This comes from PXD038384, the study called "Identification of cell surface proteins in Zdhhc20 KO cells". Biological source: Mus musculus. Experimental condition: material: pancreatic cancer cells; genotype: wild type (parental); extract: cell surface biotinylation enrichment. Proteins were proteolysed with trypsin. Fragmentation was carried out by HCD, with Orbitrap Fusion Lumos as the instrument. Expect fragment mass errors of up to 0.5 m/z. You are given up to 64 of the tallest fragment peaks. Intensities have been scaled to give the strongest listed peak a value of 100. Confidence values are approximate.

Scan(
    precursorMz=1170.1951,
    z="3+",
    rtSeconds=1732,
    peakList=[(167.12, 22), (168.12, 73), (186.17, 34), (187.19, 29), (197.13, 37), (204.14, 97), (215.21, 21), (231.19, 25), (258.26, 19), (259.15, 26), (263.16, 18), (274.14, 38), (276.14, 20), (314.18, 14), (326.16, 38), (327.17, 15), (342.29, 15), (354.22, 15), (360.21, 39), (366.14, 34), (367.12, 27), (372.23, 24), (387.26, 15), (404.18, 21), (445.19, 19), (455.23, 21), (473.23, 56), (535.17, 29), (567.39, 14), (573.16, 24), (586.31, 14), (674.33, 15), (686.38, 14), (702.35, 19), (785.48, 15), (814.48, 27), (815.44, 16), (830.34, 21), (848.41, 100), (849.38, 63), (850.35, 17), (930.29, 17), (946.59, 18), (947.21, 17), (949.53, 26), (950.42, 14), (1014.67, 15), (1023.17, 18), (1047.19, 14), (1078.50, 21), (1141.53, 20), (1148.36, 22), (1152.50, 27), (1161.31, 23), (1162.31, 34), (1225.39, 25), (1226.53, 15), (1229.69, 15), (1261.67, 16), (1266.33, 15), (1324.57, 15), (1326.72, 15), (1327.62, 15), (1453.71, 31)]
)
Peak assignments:
276.14,y(2) +EK
404.18,y(3) +Q
535.17,y(4) +M
848.41,y(7) +PSE
949.53,y(8) +T
1078.50,y(9) +E
1225.39,y(10) +M[Oxidation]
1324.57,y(11) +V
1453.71,y(12) +E
215.21,b(2) +LT
473.23,b(4) +EE
586.31,b(5) +L
259.15,y(2)-NH3
387.26,y(3)-NH3
830.34,y(7)-H2O
197.13,b(2)-H2O
326.16,b(3)-H2O
455.23,b(4)-H2O
1141.53,b(10)-NH3
686.38,a(6)
849.38,y(7) iso1
950.42,y(8) iso1
1226.53,y(10) iso1
Proposed sequence: LTEELQTVEN[Deamidated]GYHDNPTLEVM[Oxidation]ETPSEMQEK (60%) or LTEELQTVENGYHDNPTLEVM[Oxidation]ETPSEMQEK selected as M+1 (15%) or LTEELQTVENGYHDN[Deamidated]PTLEVM[Oxidation]ETPSEMQEK (10%)
Source protein: Podocalyxin (Podxl, Q9R0M4)
Residues: 441-470
Organism: Mus musculus
Neutral mass: 3507.563 Da